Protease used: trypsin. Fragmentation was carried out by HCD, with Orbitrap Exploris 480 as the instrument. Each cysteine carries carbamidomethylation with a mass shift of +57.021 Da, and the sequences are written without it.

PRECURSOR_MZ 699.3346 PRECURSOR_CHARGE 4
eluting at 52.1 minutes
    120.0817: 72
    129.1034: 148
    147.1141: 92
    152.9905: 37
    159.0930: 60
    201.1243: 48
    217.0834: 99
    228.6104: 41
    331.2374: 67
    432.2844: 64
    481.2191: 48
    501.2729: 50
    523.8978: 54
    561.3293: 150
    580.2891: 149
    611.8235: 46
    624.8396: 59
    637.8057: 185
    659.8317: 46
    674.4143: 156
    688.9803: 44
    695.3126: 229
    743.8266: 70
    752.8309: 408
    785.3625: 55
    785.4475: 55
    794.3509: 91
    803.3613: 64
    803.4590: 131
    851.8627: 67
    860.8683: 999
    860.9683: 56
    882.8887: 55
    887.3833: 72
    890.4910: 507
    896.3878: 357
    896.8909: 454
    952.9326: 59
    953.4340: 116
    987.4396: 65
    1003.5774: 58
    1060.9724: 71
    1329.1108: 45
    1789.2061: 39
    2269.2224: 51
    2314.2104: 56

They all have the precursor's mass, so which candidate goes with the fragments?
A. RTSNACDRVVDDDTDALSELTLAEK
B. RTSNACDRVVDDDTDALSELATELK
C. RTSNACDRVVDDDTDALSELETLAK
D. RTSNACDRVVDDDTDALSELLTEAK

Chosen: C (RTSNACDRVVDDDTDALSELETLAK).

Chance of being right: 99%
Peak assignments: y1-H2O 129.1034 | y1 147.1141 | y2-NH3 201.1243 | int DT 217.0834 | y3 331.2374 | y4 432.2844 | b8²⁺ 481.2191 | y5 561.3293 | b10²⁺ 580.2891 | b11²⁺ 637.8057 | y6 674.4143 | b12²⁺ 695.3126 | b13-H2O²⁺ 743.8266 | b13²⁺ 752.8309 | y7-H2O 785.4475 | b14-H2O²⁺ 794.3509 | b14²⁺ 803.3613 | y7 803.4590 | b15-H2O²⁺ 851.8627 | b15²⁺ 860.8683 | b16-H2O²⁺ 887.3833 | y8 890.4910 | b16²⁺ 896.3878 | b16²⁺ 13C 896.8909 | b17²⁺ 952.9326 | b17²⁺ 13C 953.4340 | b18-H2O²⁺ 987.4396 | y9 1003.5774 | b19²⁺ 1060.9724